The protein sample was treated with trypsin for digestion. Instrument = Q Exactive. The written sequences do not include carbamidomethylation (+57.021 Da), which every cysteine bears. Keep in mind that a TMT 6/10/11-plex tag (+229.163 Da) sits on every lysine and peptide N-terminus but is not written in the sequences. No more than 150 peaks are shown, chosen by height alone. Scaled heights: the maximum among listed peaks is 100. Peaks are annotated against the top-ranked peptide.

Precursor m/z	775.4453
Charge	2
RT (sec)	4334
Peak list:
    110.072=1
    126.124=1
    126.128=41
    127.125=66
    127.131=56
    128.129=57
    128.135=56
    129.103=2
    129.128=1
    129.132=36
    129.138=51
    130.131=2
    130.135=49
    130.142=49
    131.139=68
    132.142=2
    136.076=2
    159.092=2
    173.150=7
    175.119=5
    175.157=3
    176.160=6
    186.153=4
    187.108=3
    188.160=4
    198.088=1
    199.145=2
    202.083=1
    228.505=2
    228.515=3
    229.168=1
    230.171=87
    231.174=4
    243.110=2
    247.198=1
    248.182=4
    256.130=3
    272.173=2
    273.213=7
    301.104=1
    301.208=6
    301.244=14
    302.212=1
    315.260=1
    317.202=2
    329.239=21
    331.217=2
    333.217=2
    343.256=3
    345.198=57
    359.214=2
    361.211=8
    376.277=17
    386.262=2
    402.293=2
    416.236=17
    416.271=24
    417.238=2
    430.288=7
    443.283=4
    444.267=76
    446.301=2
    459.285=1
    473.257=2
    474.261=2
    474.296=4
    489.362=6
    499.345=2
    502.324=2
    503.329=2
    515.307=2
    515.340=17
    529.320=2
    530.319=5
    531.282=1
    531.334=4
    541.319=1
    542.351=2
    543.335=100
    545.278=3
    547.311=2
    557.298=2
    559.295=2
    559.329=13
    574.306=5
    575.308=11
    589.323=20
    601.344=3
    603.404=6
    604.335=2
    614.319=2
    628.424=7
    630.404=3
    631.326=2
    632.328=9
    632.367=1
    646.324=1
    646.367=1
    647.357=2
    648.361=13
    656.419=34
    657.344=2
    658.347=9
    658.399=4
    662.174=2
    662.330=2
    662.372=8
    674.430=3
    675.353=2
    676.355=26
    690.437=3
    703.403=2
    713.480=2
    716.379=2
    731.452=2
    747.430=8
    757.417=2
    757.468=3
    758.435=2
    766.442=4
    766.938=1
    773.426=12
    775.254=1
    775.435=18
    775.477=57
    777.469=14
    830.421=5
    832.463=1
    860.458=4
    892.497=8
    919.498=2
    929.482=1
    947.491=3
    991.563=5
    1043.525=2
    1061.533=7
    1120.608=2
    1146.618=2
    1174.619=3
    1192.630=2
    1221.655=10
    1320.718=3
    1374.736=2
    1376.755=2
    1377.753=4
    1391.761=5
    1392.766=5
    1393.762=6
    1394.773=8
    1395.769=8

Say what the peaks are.
y1+ 376.277
y2+ 489.362
y3+ 603.404
y4+ 690.437
y5+ 777.469
y6+ 892.497
y7+ 991.563
y8+ 1120.608
y9+ 1221.655
b1+ 329.239
b2+ 430.288
b3+ 559.329
b4+ 658.399
b5+ 773.426
b6+ 860.458
b7+ 947.491
b8+ 1061.533
b9+ 1174.619
b3-H2O+ 541.319
b7-H2O+ 929.482
b8-H2O+ 1043.525
a1+ 301.244
a2+ 402.293
a3+ 531.334
a4+ 630.404
a6+ 832.463
a7+ 919.498
a9+ 1146.618
parent-H2O++ 766.442
intact tag 230.171
tag reporter 126.124
tag reporter 126.128
tag reporter 127.125
tag reporter 127.131
tag reporter 128.129
tag reporter 128.135
tag reporter 129.128
tag reporter 129.132
tag reporter 129.138
tag reporter 130.131
tag reporter 130.135
tag reporter 130.142
tag reporter 131.139
tag reporter isotope 132.142
intact tag isotope 231.174
parent-H2O++ isotope 766.938

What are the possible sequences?
* VTEVDSSNLK - near certain, 99%

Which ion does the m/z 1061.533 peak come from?
At m/z 1061.533: b8+, corresponding to the first 8 residues (VTEVDSSN), charge 1+.

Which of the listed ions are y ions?
y1, y2, y3, y4, y5, y6, y7, y8 and y9.